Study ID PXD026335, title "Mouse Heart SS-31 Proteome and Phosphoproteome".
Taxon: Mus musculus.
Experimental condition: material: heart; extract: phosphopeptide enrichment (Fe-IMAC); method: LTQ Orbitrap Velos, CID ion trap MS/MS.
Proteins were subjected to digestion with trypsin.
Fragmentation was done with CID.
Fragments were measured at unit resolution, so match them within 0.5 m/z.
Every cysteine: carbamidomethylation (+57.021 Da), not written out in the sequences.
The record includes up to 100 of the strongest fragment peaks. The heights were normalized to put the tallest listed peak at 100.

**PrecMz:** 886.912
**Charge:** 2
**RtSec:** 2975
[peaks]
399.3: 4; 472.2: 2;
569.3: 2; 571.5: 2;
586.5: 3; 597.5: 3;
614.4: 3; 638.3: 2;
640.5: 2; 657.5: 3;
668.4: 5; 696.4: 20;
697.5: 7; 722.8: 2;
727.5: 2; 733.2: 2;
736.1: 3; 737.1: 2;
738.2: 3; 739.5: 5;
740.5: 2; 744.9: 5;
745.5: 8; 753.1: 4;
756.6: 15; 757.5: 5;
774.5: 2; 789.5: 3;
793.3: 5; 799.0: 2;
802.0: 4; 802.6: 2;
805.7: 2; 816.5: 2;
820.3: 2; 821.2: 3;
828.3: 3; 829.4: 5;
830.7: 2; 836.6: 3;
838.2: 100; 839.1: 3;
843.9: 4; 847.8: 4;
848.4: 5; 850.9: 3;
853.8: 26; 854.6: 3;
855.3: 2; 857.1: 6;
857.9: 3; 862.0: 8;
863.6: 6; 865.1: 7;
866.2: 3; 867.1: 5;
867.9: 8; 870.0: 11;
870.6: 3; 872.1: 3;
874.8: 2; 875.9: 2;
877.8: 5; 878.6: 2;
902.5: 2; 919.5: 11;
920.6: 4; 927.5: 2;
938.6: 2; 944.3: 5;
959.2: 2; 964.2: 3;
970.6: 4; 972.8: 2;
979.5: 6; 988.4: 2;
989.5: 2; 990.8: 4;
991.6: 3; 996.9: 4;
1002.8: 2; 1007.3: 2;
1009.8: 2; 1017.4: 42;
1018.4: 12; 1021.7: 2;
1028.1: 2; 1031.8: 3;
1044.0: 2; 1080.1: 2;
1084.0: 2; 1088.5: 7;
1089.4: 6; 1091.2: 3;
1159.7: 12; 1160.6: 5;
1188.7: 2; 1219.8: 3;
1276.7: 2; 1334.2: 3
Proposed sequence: AVNPTMAAPGS(+79.97)PSLSHR
Assignment confidence: 0.95
Explained intensity: 55%
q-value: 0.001
Protein match: Tensin-1 (Tns1, E9Q0S6)
Location: 1353-1369
Species: Mus musculus
Precursor neutral mass: 1771.809 Da
Peak assignments:
838.2  prec-H3PO4²⁺
1017.4  y9
853.8  b9
696.4  y6
756.6  b8
1018.4  y9+i
1159.7  y11
919.5  y9-H3PO4
697.5  y6+i
1088.5  y10
979.5  b11-H3PO4
863.6  y7
1160.6  y11+i
757.5  b8+i
739.5  b8-NH3
668.4  b7-NH3
399.3  y3
614.4  b6
586.5  a6
657.5  a7
836.6  b9-NH3
740.5  b8-NH3+i
1276.7  b14-H3PO4